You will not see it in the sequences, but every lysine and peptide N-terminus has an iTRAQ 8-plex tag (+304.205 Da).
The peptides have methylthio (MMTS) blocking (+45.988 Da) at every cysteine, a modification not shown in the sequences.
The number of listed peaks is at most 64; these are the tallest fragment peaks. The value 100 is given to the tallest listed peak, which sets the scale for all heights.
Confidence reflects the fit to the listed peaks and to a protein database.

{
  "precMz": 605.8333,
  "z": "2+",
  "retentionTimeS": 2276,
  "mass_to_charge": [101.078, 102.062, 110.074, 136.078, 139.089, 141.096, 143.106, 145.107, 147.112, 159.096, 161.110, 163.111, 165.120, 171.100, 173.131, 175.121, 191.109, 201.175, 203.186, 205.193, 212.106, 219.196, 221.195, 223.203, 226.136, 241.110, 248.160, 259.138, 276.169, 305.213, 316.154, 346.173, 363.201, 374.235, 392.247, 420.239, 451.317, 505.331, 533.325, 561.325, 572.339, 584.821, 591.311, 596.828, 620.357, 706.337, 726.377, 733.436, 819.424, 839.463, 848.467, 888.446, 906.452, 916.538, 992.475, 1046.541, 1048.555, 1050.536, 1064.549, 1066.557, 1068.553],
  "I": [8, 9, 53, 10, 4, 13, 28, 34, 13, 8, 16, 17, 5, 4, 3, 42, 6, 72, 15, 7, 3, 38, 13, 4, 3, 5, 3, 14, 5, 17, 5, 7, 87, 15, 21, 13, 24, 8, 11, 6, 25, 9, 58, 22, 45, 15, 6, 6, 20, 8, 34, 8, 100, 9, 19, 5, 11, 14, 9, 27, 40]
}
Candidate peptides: {"SIDLDSTR": "confident"}
Chemical formula: C43[13C]7H87N14[15N]O19
Theoretical neutral mass: 1209.6508 Da
Explained intensity: 35%
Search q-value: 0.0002
Identified fragments:
175.12: y1+
259.14: y2-NH3+
276.17: y2+
305.21: whole tag
316.15: int. LDS
346.17: y3-NH3+
363.20: y3+
392.25: b1+
505.33: b2+
591.31: y5+
596.83: prec-H2O++
620.36: b3+
706.34: y6+
733.44: b4+
819.42: y7+
848.47: b5+

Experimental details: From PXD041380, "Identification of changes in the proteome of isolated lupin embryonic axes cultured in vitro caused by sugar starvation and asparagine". Species listed for the study: Lupinus albus and Lupinus mutabilis. Conditions of this sample: material: embryonic axes; time: 96 h in vitro culture; medium: Heller medium. The protease used was trypsin. The instrument was Q Exactive.